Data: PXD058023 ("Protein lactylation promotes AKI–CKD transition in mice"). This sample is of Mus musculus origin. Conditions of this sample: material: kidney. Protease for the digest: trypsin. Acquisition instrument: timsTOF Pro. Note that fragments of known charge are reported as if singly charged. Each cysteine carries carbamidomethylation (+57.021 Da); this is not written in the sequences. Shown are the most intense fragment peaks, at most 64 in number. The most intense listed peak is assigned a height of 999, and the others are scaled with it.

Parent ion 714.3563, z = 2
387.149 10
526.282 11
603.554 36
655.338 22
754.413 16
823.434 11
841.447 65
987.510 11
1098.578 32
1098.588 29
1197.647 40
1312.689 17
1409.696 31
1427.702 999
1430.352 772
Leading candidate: DDVGK[+72.0211]SVHELEK [0.40]
Observed mass: 1426.698 Da
Annotated peaks: 387.149 -> b4+; 655.338 -> y5+; 754.413 -> y6+; 823.434 -> y7-H2O+; 841.447 -> y7+; 1098.578 -> y9+; 1197.647 -> y10+; 1312.689 -> y11+; 1427.702 -> precursor+